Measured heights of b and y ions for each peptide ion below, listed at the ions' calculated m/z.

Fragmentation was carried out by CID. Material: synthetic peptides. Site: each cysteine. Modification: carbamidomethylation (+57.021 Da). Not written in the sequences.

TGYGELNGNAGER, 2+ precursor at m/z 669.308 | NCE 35
304.162 5 y2
322.140 9 b3
361.183 20 y3
379.161 3 b4
415.709 2 y8++
432.220 18 y4
480.231 5 y9++
508.204 18 b5
508.741 5 y10++
546.263 13 y5
590.273 38 y11++
603.284 84 y6
618.784 5 y12++
621.288 19 b6
717.327 100 y7
735.331 9 b7
792.352 2 b8
830.411 73 y8
906.395 3 b9
959.454 20 y9
977.432 6 b10
1016.476 53 y10
1163.496 4 b12
1179.539 2 y11

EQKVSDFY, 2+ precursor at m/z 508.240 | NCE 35
182.081 100 y1
258.108 2 b2
329.150 54 y2
386.203 4 b3
417.703 9 b7++
443.719 4 y7++
444.177 16 y3
485.272 7 b4
531.209 21 y4
572.304 2 b5
630.277 11 y5
687.331 5 b6
758.372 20 y6
834.399 12 b7

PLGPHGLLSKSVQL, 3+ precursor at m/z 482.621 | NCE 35
211.144 8 b2
251.642 22 b5++
260.160 5 y2
268.166 2 b3
280.153 29 b6++
336.695 44 b7++
359.229 2 y3
365.218 7 b4
387.740 5 y7++
393.237 28 b8++
436.753 10 b9++
444.282 9 y8++
446.261 6 y4
472.792 16 y9++
500.801 6 b10++
502.277 12 b5
541.322 12 y10++
544.317 10 b11++
559.299 7 b6
574.356 8 y5
589.848 2 y11++
593.851 26 b12++
618.359 80 y12++
657.880 100 b13++
661.388 38 y6
672.383 11 b7
674.901 43 y13++
774.472 28 y7
785.467 8 b8
872.499 3 b9
887.556 4 y8
944.578 8 y9

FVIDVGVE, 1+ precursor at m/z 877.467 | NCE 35
304.150 2 y3
403.219 8 y4
475.255 10 b4
518.246 11 y5
574.324 31 b5
631.345 31 b6
730.413 100 b7

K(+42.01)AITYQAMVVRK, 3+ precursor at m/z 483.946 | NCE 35
147.113 1 y1
242.150 17 b2
251.179 3 y4++
303.214 3 y2
316.699 7 y5++
352.218 7 y6++
355.234 13 b3
374.205 12 b6++
402.282 16 y3
409.724 11 b7++
416.247 4 y7++
456.282 8 b4
475.244 7 b8++
497.779 7 y8++
501.351 23 y4
524.778 1 b9++
548.303 42 y9++
604.845 100 y10++
619.345 8 b5
632.391 22 y5
640.363 41 y11++
652.363 4 b11++
703.428 21 y6
747.404 6 b6
818.441 10 b7
831.487 2 y7
949.481 2 b8

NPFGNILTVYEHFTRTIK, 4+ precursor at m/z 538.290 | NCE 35
212.103 1 b2
359.171 2 b3
398.880 1 y9+++
431.903 3 y10+++
451.764 1 y7++
465.586 9 y11+++
503.280 5 y12+++
516.285 3 y8++
517.346 1 y4
530.236 48 b5
597.817 8 y9++
597.997 16 y15+++
643.320 25 b6
647.351 29 y10++
679.370 3 y17+++
693.346 9 b12++
697.875 100 y11++
754.417 8 y12++
756.404 3 b7

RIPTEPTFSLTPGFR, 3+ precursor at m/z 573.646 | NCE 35
175.119 1 y1
238.634 8 y4++
270.192 2 b2
289.158 4 y5++
322.187 1 y2
345.700 2 y6++
379.209 5 y3
389.216 4 y7++
398.222 8 b7++
462.751 51 y8++
468.293 2 b4
471.756 17 b8++
476.262 72 y4
513.274 2 y9++
515.272 46 b9++
561.801 100 y10++
577.309 5 y5
597.336 21 b5
622.338 74 b11++
670.864 2 b12++
690.393 17 y6
694.388 1 b6
699.375 3 b13++
725.372 1 y13++
772.909 5 b14++
777.425 25 y7
781.914 1 y14++
795.436 13 b7
924.494 3 y8
942.504 8 b8
1029.536 3 b9
1142.620 2 b10
1243.668 2 b11

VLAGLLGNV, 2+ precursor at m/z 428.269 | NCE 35
213.160 5 b2
232.129 3 y2
284.197 4 b3
289.151 25 y3
341.218 4 b4
402.235 85 y4
454.302 100 b5
515.319 2 y5
567.386 42 b6
572.340 7 y6
624.408 4 b7
643.377 7 y7
738.451 16 b8
756.461 5 y8

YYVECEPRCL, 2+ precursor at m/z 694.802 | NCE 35
327.134 42 b2
426.202 11 b3
448.234 11 y3
531.739 16 y8++
545.286 100 y4
555.245 16 b4
613.271 11 y9++
629.255 11 b9++
674.329 32 y5
715.276 5 b5
834.360 58 y6
844.318 32 b6
963.402 68 y7
1062.471 63 y8
1097.472 11 b8

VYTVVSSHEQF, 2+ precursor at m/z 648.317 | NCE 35
263.139 24 b2
294.145 9 y2
324.143 20 y5++
364.187 20 b3
367.659 7 y6++
417.193 7 y7++
423.187 7 y3
437.227 7 b8++
463.255 18 b4
466.727 22 y8++
501.748 76 b9++
517.251 16 y9++
560.246 11 y4
562.324 31 b5
565.777 100 b10++
598.783 22 y10++
734.310 53 y6
736.388 4 b7
833.379 42 y7
873.446 24 b8
932.447 18 y8
1002.489 47 b9
1033.495 36 y9
1130.548 38 b10

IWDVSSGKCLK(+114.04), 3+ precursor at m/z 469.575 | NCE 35
187.624 6 y2++
261.156 15 y1
300.171 22 b2
331.686 1 y4++
360.197 3 y5++
374.240 2 y2
403.713 4 y6++
415.198 6 b3
437.227 1 b8++
447.229 13 y7++
496.763 4 y8++
514.266 3 b4
517.242 4 b9++
534.270 2 y3
554.277 100 y9++
573.784 8 b10++
601.298 1 b5
647.316 81 y10++
662.365 1 y4
688.330 5 b6
719.387 3 y5
806.419 3 y6
893.451 4 y7
1033.477 2 b9

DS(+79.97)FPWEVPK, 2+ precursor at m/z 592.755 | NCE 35
236.642 1 y4++
244.166 42 y2
283.033 6 b2
329.682 2 y5++
343.234 25 y3
378.208 12 y6++
430.101 8 b3
451.742 9 y7++
472.277 9 y4
527.154 8 b4
535.241 16 y8++
658.356 8 y5
713.233 2 b5
755.409 100 y6
842.276 7 b6
902.477 10 y7
941.344 10 b7
1038.397 3 b8

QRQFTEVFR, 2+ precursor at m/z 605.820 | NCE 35
175.119 11 y1
285.167 18 b2
322.187 21 y2
326.177 2 y5++
395.696 4 b6++
413.226 7 b3
421.256 100 y3
463.740 1 y7++
518.764 5 b8++
541.791 19 y8++
550.298 27 y4
560.294 10 b4
651.346 35 y5
661.342 7 b5
790.384 98 b6
798.414 38 y6
889.453 50 b7
926.473 89 y7
1036.521 59 b8

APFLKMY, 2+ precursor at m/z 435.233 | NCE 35
169.097 7 b2
182.081 9 y1
313.122 3 y2
316.166 4 b3
351.188 21 y5++
399.715 100 y6++
441.217 4 y3
554.301 11 y4
557.345 3 b5
688.385 9 b6
701.369 31 y5
798.422 2 y6